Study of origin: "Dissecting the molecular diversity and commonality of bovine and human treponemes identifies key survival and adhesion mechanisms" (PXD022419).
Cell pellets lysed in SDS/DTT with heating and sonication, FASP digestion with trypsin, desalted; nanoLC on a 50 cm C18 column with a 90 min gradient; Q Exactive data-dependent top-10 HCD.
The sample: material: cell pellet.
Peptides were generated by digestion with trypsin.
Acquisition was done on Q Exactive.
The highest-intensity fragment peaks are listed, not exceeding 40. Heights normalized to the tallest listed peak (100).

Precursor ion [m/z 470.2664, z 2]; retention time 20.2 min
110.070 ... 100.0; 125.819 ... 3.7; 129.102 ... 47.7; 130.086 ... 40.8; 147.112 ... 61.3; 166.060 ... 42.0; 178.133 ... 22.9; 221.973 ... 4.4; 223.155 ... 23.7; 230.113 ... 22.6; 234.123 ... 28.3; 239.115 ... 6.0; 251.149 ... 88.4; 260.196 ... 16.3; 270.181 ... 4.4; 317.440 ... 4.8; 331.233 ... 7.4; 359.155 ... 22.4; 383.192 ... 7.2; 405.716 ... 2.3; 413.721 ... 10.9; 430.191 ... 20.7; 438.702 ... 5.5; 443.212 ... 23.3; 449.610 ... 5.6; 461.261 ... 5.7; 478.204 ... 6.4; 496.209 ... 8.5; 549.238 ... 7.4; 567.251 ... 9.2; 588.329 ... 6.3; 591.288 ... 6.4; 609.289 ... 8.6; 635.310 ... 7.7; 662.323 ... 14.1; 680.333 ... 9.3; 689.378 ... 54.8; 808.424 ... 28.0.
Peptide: LHTQEALK (0.99)
Mods: none; Molecular formula: C41H70N12O13; Share of listed intensity explained: 77%; Source protein: Serine aminopeptidase S33 domain-containing protein (HMPREF9195_01142, A0AA87NME7); Residues: 224-231; Observed mass: 938.518 Da; Stretches of unproven order: Q4-E5
Assignments:
110.070 ... 100.0 <H immonium>; 125.819 ... 3.7 <?>; 129.102 ... 47.7 <y1-H2O>; 130.086 ... 40.8 <y1-NH3>; 147.112 ... 61.3 <y1>; 166.060 ... 42.0 <?>; 178.133 ... 22.9 <?>; 221.973 ... 4.4 <?>; 223.155 ... 23.7 <a2>; 230.113 ... 22.6 <internal-TQ>; 234.123 ... 28.3 <?>; 239.115 ... 6.0 <internal-HT>; 251.149 ... 88.4 <b2>; 260.196 ... 16.3 <y2>; 270.181 ... 4.4 <?>; 317.440 ... 4.8 <?>; 331.233 ... 7.4 <y3>; 359.155 ... 22.4 <internal-TQE>; 383.192 ... 7.2 <?>; 405.716 ... 2.3 <?>; 413.721 ... 10.9 <y7++>; 430.191 ... 20.7 <internal-TQEA>; 438.702 ... 5.5 <?>; 443.212 ... 23.3 <?>; 449.610 ... 5.6 <?>; 461.261 ... 5.7 <prec-H2O++>; 478.204 ... 6.4 <?>; 496.209 ... 8.5 <internal-HTQE>; 549.238 ... 7.4 <?>; 567.251 ... 9.2 <?>; 588.329 ... 6.3 <y5>; 591.288 ... 6.4 <b5-H2O>; 609.289 ... 8.6 <b5>; 635.310 ... 7.7 <?>; 662.323 ... 14.1 <b6-H2O>; 680.333 ... 9.3 <b6>; 689.378 ... 54.8 <y6>; 808.424 ... 28.0 <y7-H2O>.